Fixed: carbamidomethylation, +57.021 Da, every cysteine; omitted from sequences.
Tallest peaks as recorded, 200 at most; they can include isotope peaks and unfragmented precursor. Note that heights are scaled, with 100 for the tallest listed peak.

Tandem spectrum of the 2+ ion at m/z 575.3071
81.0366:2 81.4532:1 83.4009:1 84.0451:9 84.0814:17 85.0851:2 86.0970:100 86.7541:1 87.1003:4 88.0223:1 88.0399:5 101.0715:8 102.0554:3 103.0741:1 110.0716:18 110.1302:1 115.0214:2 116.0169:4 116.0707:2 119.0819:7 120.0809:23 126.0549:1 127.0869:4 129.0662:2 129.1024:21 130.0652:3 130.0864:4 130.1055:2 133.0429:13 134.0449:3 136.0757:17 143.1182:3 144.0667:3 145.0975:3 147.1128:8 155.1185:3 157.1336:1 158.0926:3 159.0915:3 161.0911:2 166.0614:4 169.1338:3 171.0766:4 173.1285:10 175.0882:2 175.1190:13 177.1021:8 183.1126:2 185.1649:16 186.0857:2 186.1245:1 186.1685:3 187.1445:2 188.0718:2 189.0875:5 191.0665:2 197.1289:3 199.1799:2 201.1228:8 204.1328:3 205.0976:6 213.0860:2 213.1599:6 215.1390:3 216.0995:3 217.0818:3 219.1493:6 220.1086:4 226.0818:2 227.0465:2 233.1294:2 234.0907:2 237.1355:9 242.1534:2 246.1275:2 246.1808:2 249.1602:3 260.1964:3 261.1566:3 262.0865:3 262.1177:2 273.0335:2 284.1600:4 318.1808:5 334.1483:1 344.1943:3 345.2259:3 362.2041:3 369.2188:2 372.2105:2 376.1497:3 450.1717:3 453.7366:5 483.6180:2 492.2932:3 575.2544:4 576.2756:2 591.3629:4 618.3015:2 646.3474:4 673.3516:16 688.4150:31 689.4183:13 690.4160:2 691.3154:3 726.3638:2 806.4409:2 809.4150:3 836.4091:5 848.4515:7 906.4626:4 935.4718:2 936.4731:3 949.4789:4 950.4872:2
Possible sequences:
  LSTCPVFGIR [99%]
Mods: only the fixed ones; Formula: C51H84N14O14S; Precursor mass error: -1.4 ppm; Intensity explained: 42%; Cleavages seen: 7 of 9; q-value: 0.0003; Protein: Lethal giant larvae homologue 2 domain-containing protein (RRG08_059199, A0AAE1DET8); Observed mass: 1148.600 Da
Matched peaks: 86.10 -> imm L/I | 87.10 -> imm L/I M+1 | 120.08 -> imm F | 133.04 -> imm C(cam) | 134.04 -> imm C(cam) M+1 | 158.09 -> y1-NH3+ | 173.13 -> a2+ | 175.12 -> y1+ | 183.11 -> b2-H2O+ | 201.12 -> b2+ | 284.16 -> b3-H2O+ | 318.18 -> int. FGI | 344.19 -> int. PVF | 345.23 -> y3+ | 492.29 -> y4+ | 591.36 -> y5+ | 688.42 -> y6+ | 689.42 -> y6+ M+1 | 690.42 -> y6+ M+2 | 848.45 -> y7+ | 949.48 -> y8+ | 950.49 -> y8+ M+1

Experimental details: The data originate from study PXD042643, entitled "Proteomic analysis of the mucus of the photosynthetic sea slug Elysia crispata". Source species: Elysia crispata. Protein digestion was performed with trypsin. Fragmentation was carried out by HCD, with Q Exactive as the instrument.